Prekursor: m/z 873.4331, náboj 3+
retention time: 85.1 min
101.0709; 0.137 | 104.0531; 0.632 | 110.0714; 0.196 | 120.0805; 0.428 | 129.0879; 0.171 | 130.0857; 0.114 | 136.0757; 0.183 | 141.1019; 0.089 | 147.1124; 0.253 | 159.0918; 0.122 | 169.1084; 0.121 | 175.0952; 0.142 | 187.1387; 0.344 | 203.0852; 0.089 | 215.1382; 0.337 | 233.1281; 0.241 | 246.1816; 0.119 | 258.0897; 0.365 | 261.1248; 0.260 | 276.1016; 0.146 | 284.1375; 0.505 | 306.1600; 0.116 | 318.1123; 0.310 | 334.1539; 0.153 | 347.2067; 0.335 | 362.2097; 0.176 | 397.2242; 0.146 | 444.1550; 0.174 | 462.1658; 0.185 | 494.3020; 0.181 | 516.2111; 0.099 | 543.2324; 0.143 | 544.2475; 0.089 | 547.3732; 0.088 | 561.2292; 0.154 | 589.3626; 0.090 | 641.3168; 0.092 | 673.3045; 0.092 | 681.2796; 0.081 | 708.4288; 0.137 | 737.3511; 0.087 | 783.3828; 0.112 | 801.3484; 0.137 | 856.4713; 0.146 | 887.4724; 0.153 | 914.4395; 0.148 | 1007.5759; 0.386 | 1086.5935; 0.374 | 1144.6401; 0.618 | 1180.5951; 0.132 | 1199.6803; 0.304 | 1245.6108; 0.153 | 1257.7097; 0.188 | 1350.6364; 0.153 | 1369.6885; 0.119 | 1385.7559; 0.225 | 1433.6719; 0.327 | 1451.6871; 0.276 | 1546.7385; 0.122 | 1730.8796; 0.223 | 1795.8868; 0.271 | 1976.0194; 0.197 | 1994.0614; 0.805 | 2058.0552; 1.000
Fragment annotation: 147.11: y1+ | 246.18: y2+ | 494.30: y4+ | 708.43: y6+ | 1007.58: y9+ | 1144.64: y10+ | 1257.71: y11+ | 2058.06: y18+ | 276.10: b3+ | 462.17: b5+ | 561.23: b6+ | 130.09: y1-NH3+ | 589.36: y5-H2O+ | 1994.06: y18-CH4SO+ | 258.09: b3-H2O+ | 444.16: b5-H2O+ | 318.11: internal MAD | 362.21: internal TLF | 101.07: imm. Q | 104.05: imm. M | 110.07: imm. H | 120.08: imm. F
Candidates, best first: {"GSMADVPADLM(+15.99)EQIHGLETLFTVK": 0.90}
PTMs: oxidation on M11
Molecular formula: C114H184N28O38S2
Mass error: +0.3 ppm
Observed mass: 2617.277 Da

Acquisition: Proteins were digested with trypsin.